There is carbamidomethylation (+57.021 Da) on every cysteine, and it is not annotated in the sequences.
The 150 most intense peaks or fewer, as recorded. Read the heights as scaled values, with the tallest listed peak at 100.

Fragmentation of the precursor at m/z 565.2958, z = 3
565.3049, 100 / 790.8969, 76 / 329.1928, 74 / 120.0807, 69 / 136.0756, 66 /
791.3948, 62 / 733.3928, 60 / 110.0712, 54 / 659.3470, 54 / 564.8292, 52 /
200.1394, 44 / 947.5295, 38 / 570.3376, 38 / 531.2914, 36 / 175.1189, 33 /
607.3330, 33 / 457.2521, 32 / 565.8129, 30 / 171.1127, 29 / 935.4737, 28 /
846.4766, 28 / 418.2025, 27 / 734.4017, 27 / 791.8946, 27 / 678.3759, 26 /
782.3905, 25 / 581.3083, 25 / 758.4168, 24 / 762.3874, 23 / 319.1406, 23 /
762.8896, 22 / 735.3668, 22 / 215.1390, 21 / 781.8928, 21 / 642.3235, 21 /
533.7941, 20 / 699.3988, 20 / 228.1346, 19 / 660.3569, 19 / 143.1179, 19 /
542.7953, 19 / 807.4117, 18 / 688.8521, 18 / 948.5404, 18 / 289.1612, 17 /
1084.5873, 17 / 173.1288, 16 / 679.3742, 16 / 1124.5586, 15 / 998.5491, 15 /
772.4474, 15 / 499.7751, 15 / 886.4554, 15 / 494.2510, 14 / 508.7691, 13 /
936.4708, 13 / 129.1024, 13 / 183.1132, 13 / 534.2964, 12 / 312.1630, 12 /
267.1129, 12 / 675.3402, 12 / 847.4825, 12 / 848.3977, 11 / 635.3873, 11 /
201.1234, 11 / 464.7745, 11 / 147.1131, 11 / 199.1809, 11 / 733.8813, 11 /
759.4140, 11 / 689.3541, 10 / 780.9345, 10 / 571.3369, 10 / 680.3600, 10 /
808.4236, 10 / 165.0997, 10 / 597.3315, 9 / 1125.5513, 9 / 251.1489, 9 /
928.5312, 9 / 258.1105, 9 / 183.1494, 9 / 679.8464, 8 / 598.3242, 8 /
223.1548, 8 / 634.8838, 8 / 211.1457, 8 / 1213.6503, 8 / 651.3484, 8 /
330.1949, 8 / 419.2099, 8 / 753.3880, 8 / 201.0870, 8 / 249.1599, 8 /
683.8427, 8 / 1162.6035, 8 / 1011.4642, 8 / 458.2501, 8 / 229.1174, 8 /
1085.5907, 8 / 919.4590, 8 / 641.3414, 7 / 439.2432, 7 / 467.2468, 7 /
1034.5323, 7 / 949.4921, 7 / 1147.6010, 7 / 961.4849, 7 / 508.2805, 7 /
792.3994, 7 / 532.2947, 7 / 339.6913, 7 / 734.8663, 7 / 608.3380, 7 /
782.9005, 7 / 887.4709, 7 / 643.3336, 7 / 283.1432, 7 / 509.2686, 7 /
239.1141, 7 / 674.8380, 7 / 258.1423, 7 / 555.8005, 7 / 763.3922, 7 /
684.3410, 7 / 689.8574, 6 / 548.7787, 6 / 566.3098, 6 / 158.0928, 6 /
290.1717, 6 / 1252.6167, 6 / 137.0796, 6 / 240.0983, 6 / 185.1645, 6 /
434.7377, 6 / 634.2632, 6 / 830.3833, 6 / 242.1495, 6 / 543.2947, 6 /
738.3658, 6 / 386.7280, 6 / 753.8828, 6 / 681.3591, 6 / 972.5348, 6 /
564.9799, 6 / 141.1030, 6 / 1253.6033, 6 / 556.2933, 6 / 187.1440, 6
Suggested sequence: LGFYEHTLYLQPGR (confidence 99%)
Precursor mass error: +1.9 ppm
Cleavages seen: 12 of 13
Peak identities:
y1 175.1189
y3 329.1928
y3^2+ 165.0997
y4 457.2521
y5 570.3376
y6 733.3928
y7 846.4766
y8 947.5295
y9 1084.5873
y9^2+ 542.7953
y10 1213.6503
y11^2+ 688.8521
y12^2+ 762.3874
y13^2+ 790.8969
b2 171.1127
b7 848.3977
b8 961.4849
b9 1124.5586
y1-NH3 158.0928
y3-NH3 312.1630
y4-H2O 439.2432
y9-H2O^2+ 533.7941
y10-H2O^2+ 598.3242
y11-H2O^2+ 679.8464
y12-H2O^2+ 753.3880
y13-H2O^2+ 781.8928
y13-NH3^2+ 782.3905
b7-H2O 830.3833
b11-NH3^2+ 674.8380
a2 143.1179
internal TL-CO 187.1440
internal TL 215.1390
internal HT 239.1141
internal LQ 242.1495
immonium H 110.0712
immonium F 120.0807
immonium Y 136.0756
immonium Y M+1 137.0796
y3 M+1 330.1949
y9-H2O^2+ M+1 534.2964
y9^2+ M+1 543.2947
y5 M+1 571.3369
y11^2+ M+1 689.3541
y11^2+ M+2 689.8574
y6 M+1 734.4017
y12-H2O^2+ M+1 753.8828
y12^2+ M+1 762.8896
y12^2+ M+2 763.3922
y13^2+ M+1 791.3948
y13^2+ M+2 791.8946
y13^2+ M+3 792.3994
y7 M+1 847.4825
y8 M+1 948.5404
y9 M+1 1085.5907
Further peaks fit a co-eluting peptide: HIGWLAEQVQLEGGR, 3+, precursor 564.97. Ions: b2 251.1489, y3 289.1612, y4 418.2025, b4 494.2510, y5 531.2914, b5 607.3330, y6 659.3470, b6 678.3759, y7 758.4168, b7 807.4117, b8 935.4737, b10 1162.6035

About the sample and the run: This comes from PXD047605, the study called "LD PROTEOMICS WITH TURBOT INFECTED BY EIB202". Sample origin: Scophthalmus maximus. Recorded for this sample: material: liver lipid droplets; time: 48 hours post-injection; treatment: PBS injection (control). Peptides were generated by digestion with trypsin. Peptides were fragmented with HCD and the spectra were recorded on Q Exactive HF.